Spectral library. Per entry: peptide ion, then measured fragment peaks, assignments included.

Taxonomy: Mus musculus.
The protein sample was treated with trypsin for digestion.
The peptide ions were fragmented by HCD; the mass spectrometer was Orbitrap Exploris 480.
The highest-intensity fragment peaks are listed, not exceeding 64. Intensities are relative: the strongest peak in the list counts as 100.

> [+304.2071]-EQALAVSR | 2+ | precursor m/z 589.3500
1) Peak: 1017.552, Intensity: 100
2) Peak: 1016.554, Intensity: 95
3) Peak: 1022.571, Intensity: 82
4) Peak: 175.119, Intensity: 81 y1
5) Peak: 110.072, Intensity: 70
6) Peak: 1021.567, Intensity: 67
7) Peak: 1020.564, Intensity: 65
8) Peak: 451.321, Intensity: 53
9) Peak: 552.369, Intensity: 35
10) Peak: 633.355, Intensity: 34 b3
11) Peak: 1015.557, Intensity: 33
12) Peak: 744.439, Intensity: 31 y7
13) Peak: 213.088, Intensity: 28
14) Peak: 667.397, Intensity: 26
15) Peak: 817.477, Intensity: 25 b5
16) Peak: 305.214, Intensity: 25 intact tag
17) Peak: 746.440, Intensity: 23 b4
18) Peak: 185.093, Intensity: 20
19) Peak: 1005.547, Intensity: 18
20) Peak: 999.527, Intensity: 18
21) Peak: 230.171, Intensity: 18
22) Peak: 112.087, Intensity: 16 immonium R-NH3
23) Peak: 158.093, Intensity: 16 y1-NH3
24) Peak: 169.098, Intensity: 15
25) Peak: 313.141, Intensity: 13
26) Peak: 136.076, Intensity: 13
27) Peak: 104.053, Intensity: 13
28) Peak: 245.125, Intensity: 12 y2-NH3
29) Peak: 301.130, Intensity: 12
30) Peak: 1003.541, Intensity: 11
31) Peak: 562.318, Intensity: 11 b2
32) Peak: 441.225, Intensity: 11
33) Peak: 625.274, Intensity: 11
34) Peak: 764.450, Intensity: 11
35) Peak: 434.258, Intensity: 11 b1
36) Peak: 141.103, Intensity: 10
37) Peak: 388.288, Intensity: 10
38) Peak: 643.286, Intensity: 10
39) Peak: 116.071, Intensity: 10
40) Peak: 442.274, Intensity: 10
41) Peak: 225.099, Intensity: 10
42) Peak: 469.220, Intensity: 10
43) Peak: 649.385, Intensity: 9
44) Peak: 616.379, Intensity: 9 y6
45) Peak: 998.535, Intensity: 9
46) Peak: 233.181, Intensity: 8
47) Peak: 756.369, Intensity: 8
48) Peak: 262.152, Intensity: 8 y2
49) Peak: 948.527, Intensity: 7
50) Peak: 101.072, Intensity: 7 immonium Q
51) Peak: 777.410, Intensity: 7
52) Peak: 671.282, Intensity: 7
53) Peak: 332.161, Intensity: 7
54) Peak: 418.298, Intensity: 7
55) Peak: 1002.537, Intensity: 7
56) Peak: 373.723, Intensity: 7
57) Peak: 406.262, Intensity: 7 a1
58) Peak: 873.481, Intensity: 7
59) Peak: 102.056, Intensity: 7 immonium E
60) Peak: 390.211, Intensity: 6
61) Peak: 273.135, Intensity: 6
62) Peak: 173.129, Intensity: 6
63) Peak: 115.087, Intensity: 6
64) Peak: 738.360, Intensity: 6
Match probability: 0.99

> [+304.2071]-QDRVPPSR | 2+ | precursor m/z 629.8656
1) Peak: 175.119, Intensity: 100 y1
2) Peak: 621.352, Intensity: 97 precursor-NH3^2
3) Peak: 551.814, Intensity: 64
4) Peak: 456.257, Intensity: 50 y4
5) Peak: 110.072, Intensity: 47
6) Peak: 555.326, Intensity: 33 y5
7) Peak: 599.849, Intensity: 33
8) Peak: 1081.561, Intensity: 32
9) Peak: 1080.562, Intensity: 31
10) Peak: 548.301, Intensity: 30 b2
11) Peak: 620.860, Intensity: 28 precursor-H2O^2
12) Peak: 396.224, Intensity: 25
13) Peak: 1038.554, Intensity: 23
14) Peak: 439.231, Intensity: 20 y4-NH3
15) Peak: 711.428, Intensity: 20 y6
16) Peak: 786.446, Intensity: 20 b4-NH3
17) Peak: 704.405, Intensity: 19 b3
18) Peak: 941.482, Intensity: 19
19) Peak: 1037.555, Intensity: 18
20) Peak: 1079.569, Intensity: 18
21) Peak: 158.092, Intensity: 16 y1-NH3
22) Peak: 687.377, Intensity: 16 b3-NH3
23) Peak: 112.087, Intensity: 15 immonium R-NH3
24) Peak: 621.326, Intensity: 15
25) Peak: 694.401, Intensity: 14 y6-NH3
26) Peak: 1063.540, Intensity: 14
27) Peak: 612.349, Intensity: 13
28) Peak: 1056.616, Intensity: 13 a7
29) Peak: 608.855, Intensity: 13
30) Peak: 775.474, Intensity: 12
31) Peak: 356.217, Intensity: 12 y6^2
32) Peak: 662.384, Intensity: 12
33) Peak: 1097.593, Intensity: 11
34) Peak: 230.170, Intensity: 10
35) Peak: 1036.553, Intensity: 10
36) Peak: 300.156, Intensity: 10
37) Peak: 1098.582, Intensity: 10
38) Peak: 651.396, Intensity: 9
39) Peak: 116.071, Intensity: 9
40) Peak: 299.172, Intensity: 9
41) Peak: 115.087, Intensity: 9
42) Peak: 438.247, Intensity: 9 y4-H2O
43) Peak: 758.451, Intensity: 9
44) Peak: 542.810, Intensity: 9 b7^2
45) Peak: 157.109, Intensity: 9 y1-H2O
46) Peak: 1056.562, Intensity: 9
47) Peak: 1102.621, Intensity: 8
48) Peak: 1055.564, Intensity: 8
49) Peak: 262.151, Intensity: 8 y2
50) Peak: 924.464, Intensity: 8
51) Peak: 1104.561, Intensity: 8
52) Peak: 590.843, Intensity: 8
53) Peak: 136.076, Intensity: 8
54) Peak: 669.406, Intensity: 8
55) Peak: 246.134, Intensity: 7
56) Peak: 892.388, Intensity: 7
57) Peak: 233.180, Intensity: 7
58) Peak: 940.489, Intensity: 7
59) Peak: 359.204, Intensity: 6 y3
60) Peak: 1084.615, Intensity: 5 b7
61) Peak: 599.824, Intensity: 5
62) Peak: 839.452, Intensity: 4
63) Peak: 809.430, Intensity: 4 y7-NH3
64) Peak: 433.275, Intensity: 4 b1
Match probability: 0.99

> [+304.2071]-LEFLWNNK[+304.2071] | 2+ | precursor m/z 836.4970
1) Peak: 418.299, Intensity: 100 b1
2) Peak: 305.214, Intensity: 99 intact tag
3) Peak: 678.383, Intensity: 78
4) Peak: 733.455, Intensity: 74
5) Peak: 694.412, Intensity: 71 b3
6) Peak: 451.320, Intensity: 68 y1
7) Peak: 230.170, Intensity: 62
8) Peak: 547.342, Intensity: 62 b2
9) Peak: 791.468, Intensity: 57
10) Peak: 390.303, Intensity: 53 a1
11) Peak: 807.496, Intensity: 52 b4
12) Peak: 565.364, Intensity: 47 y2
13) Peak: 110.072, Intensity: 39
14) Peak: 388.288, Intensity: 35
15) Peak: 938.537, Intensity: 29
16) Peak: 233.181, Intensity: 27
17) Peak: 865.488, Intensity: 27 y4
18) Peak: 679.412, Intensity: 25 y3
19) Peak: 120.081, Intensity: 24 immonium F
20) Peak: 549.341, Intensity: 20
21) Peak: 136.076, Intensity: 19
22) Peak: 779.500, Intensity: 17 a4
23) Peak: 666.417, Intensity: 17 a3
24) Peak: 175.119, Intensity: 16
25) Peak: 880.524, Intensity: 16
26) Peak: 232.177, Intensity: 16
27) Peak: 650.390, Intensity: 15
28) Peak: 910.541, Intensity: 15
29) Peak: 548.374, Intensity: 14
30) Peak: 993.571, Intensity: 14 b5
31) Peak: 1107.621, Intensity: 14 b6
32) Peak: 159.092, Intensity: 13 immonium W
33) Peak: 763.472, Intensity: 12
34) Peak: 978.571, Intensity: 11 y5
35) Peak: 1511.836, Intensity: 10
36) Peak: 1510.836, Intensity: 9
37) Peak: 179.170, Intensity: 8
38) Peak: 965.580, Intensity: 8 a5
39) Peak: 636.401, Intensity: 8
40) Peak: 517.368, Intensity: 8
41) Peak: 173.150, Intensity: 8
42) Peak: 1515.859, Intensity: 8
43) Peak: 277.118, Intensity: 7 EF internal
44) Peak: 504.291, Intensity: 7
45) Peak: 662.380, Intensity: 7 y3-NH3
46) Peak: 1254.682, Intensity: 7 y7
47) Peak: 374.175, Intensity: 6
48) Peak: 304.230, Intensity: 6
49) Peak: 489.373, Intensity: 6
50) Peak: 1513.852, Intensity: 6
51) Peak: 261.091, Intensity: 5
52) Peak: 519.347, Intensity: 5 a2
53) Peak: 1509.851, Intensity: 5
54) Peak: 949.584, Intensity: 5
55) Peak: 233.187, Intensity: 4
56) Peak: 302.821, Intensity: 3
57) Peak: 848.458, Intensity: 3 y4-NH3
58) Peak: 348.257, Intensity: 3
59) Peak: 608.375, Intensity: 3
60) Peak: 376.252, Intensity: 3
61) Peak: 248.194, Intensity: 3
62) Peak: 404.283, Intensity: 3
63) Peak: 390.203, Intensity: 3 EFL internal
64) Peak: 1125.640, Intensity: 3 y6
Match probability: 0.90